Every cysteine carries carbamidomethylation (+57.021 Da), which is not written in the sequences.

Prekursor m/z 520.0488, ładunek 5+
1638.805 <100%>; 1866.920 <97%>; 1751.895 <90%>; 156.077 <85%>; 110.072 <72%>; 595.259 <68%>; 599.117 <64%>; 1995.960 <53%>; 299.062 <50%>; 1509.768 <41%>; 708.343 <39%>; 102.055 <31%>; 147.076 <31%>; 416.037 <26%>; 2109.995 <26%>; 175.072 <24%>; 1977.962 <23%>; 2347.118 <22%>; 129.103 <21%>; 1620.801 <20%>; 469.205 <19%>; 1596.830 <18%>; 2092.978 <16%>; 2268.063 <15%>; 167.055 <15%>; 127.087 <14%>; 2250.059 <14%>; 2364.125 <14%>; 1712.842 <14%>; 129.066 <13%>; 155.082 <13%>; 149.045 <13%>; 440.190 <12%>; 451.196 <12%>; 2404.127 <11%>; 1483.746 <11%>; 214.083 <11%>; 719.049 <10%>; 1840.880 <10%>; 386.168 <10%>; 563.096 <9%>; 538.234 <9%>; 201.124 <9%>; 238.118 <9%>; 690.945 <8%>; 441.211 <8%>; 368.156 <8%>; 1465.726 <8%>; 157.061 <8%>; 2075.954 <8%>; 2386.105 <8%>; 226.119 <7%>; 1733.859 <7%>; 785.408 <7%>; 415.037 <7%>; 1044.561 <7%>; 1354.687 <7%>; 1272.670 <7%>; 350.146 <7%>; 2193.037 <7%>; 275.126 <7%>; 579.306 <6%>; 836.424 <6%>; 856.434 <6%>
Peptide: SSGPGTNEDLEQRQFNKLGSASHH, probability 99%
Modifications: none
Formula: C107H166N36O40
Explained intensity: 69%
Backbone bonds with an ion: 13 of 23
Protein match: Gastrin (Gast, P48757)
Residues: 33-56
Protein's organism: Mus musculus
Observed mass: 2595.208 Da
Order not shown by the fragments: G3-P4, Q12-K17, S20-H23
Peak assignments: 102.055 = imm(E) | 110.072 = imm(H) | 127.087 = int(GP-CO) | 147.076 = a2 | 155.082 = int(GP) | 156.077 = y1 | 157.061 = b2-H2O | 175.072 = b2 | 214.083 = b3-H2O | 275.126 = y2-H2O | 368.156 = b5-H2O | 386.168 = b5 | 469.205 = b6-H2O | 538.234 = y5 | 595.259 = y6 | 708.343 = y7 | 1509.768 = y13 | 1620.801 = y14-H2O | 1638.805 = y14 | 1751.895 = y15 | 1866.920 = y16 | 1977.962 = y17-H2O | 1995.960 = y17 | 2092.978 = y18-NH3 | 2109.995 = y18 | 2193.037 = y19-H2O | 2250.059 = y20-H2O | 2268.063 = y20 | 2347.118 = y21-H2O | 2404.127 = y22-H2O

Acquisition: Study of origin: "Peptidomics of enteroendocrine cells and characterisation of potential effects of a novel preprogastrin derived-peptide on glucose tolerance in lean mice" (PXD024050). Sample from Mus musculus. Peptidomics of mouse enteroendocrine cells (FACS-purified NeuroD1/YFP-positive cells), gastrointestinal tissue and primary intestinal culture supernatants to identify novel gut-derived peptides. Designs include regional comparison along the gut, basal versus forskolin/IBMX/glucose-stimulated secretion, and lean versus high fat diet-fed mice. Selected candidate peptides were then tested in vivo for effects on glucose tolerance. The peptides went into the measurement without being digested by a protease. Source instrument: Q Exactive.